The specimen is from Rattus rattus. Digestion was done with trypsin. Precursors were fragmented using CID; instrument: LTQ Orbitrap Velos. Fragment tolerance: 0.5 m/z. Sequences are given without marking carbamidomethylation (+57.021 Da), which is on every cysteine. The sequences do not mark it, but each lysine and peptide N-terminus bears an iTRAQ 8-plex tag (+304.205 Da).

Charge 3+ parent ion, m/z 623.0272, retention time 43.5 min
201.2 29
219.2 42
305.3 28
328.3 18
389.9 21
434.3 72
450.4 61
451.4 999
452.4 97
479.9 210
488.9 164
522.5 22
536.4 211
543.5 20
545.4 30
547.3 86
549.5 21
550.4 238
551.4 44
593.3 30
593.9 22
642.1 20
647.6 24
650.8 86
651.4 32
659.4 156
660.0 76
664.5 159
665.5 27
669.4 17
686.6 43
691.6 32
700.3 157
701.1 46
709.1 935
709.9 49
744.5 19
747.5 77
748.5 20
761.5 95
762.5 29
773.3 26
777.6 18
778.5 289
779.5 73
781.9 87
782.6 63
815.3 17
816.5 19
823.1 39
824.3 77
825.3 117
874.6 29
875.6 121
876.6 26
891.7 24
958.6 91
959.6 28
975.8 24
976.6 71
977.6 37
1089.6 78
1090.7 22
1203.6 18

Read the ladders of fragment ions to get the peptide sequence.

Precursor neutral mass is 1866.060 Da (m/z 623.0272, charge state 3+).

y-ion series, C-terminus onward, starting at 19.018 (water plus a proton):
y1 451.4: +432.4 = K(+304.21)
y2 550.4: +99.0 = V
y3 664.5: +114.1 = N
y4 778.5: +114.0 = N
y5 891.7: +113.2 = L/I
From the last y ion up to MH+: 975.4 = a gap of unknown composition

b ladder, starting at 1.007 for a proton, read from the N-terminus:
b2 547.3: +546.3 = a gap that may be E + L/I, or N + Q, after taking off the terminal +304.21 (this step gives no order)
b4 747.5: +200.2 = a gap that may be A + E, or L/I + S, or T + V (this step gives no order)
b5 875.6: +128.1 = Q
b6 976.6: +101.0 = T
b7 1089.6: +113.0 = L/I
b8 1203.6: +114.0 = N
Difference between MH+ less water and the last b ion: 645.5 = a gap of unknown composition

These singly charged ions give only part of the sequence: [546.3 Da][200.2 Da]QTLNNVK. Each L may be isoleucine.

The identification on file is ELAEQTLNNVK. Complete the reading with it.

Gap 546.3 -> [+304.2054]-EL (546.332)
Gap 200.2 -> AE (200.080)
The whole peptide comes to 1866.067 Da, against 1866.060 measured.

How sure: almost certain, 99%
Labelled peaks: {"389.9": "y4^2", "451.4": "y1", "452.4": "y1 M+1", "479.9": "b6-H2O^2", "488.9": "b6^2", "536.4": "b7-H2O^2", "545.4": "b7^2", "547.3": "b2", "550.4": "y2", "551.4": "y2 M+1", "659.4": "b9^2", "664.5": "y3", "665.5": "y3 M+1", "709.1": "b10^2", "747.5": "b4", "748.5": "b4 M+1", "761.5": "y4-NH3", "762.5": "y4-NH3 M+1", "778.5": "y4", "779.5": "y4 M+1", "874.6": "y5-NH3", "875.6": "b5", "876.6": "b5 M+1", "891.7": "y5", "958.6": "b6-H2O", "976.6": "b6", "977.6": "b6 M+1", "1089.6": "b7", "1090.7": "b7 M+1", "1203.6": "b8"}